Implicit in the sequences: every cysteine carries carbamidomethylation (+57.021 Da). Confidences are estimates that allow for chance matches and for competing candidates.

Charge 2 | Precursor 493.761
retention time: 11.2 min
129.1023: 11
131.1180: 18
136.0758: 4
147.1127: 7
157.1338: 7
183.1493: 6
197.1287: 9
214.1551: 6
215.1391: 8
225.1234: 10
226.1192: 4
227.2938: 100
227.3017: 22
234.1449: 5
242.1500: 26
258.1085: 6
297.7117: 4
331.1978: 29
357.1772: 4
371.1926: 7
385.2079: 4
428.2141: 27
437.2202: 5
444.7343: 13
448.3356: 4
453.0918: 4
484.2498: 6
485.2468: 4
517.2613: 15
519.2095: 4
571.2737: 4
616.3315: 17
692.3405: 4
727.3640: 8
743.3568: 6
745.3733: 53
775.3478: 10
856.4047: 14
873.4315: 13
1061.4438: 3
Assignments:
- y(1), 147.1127
- y(2), 234.1449
- y(3), 331.1978
- y(5), 517.2613
- y(6), 616.3315
- y(7), 745.3733
- y(8), 873.4315
- y(8)^2+, 437.2202
- b(2), 242.1500
- b(3), 371.1926
- y(1)-18, 129.1023
- y(7)-18, 727.3640
- y(8)-17, 856.4047
- y(8)-18^2+, 428.2141
- b(2)-17, 225.1234
- a(2), 214.1551
- prec-17^2+, 485.2468
- int(QE), 258.1085
- int(QEV), 357.1772
Proposed sequence: IQEVGEPSK, secure, 99%
Modifications: none
Calculated mass: 985.5080 Da
Matched intensity: 53%
Cleavages seen: 7 of 8
From protein: Translocation protein SEC62 (SEC62, Q99442)
Residues: 11-19
Taxon: Homo sapiens
Order not shown by the fragments: G5-E6

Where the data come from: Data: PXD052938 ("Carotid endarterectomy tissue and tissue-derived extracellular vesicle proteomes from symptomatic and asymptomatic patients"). The sample was obtained from Homo sapiens. Enzymatic digestion was performed using trypsin. Instrument and fragmentation method: Orbitrap Exploris 480, HCD.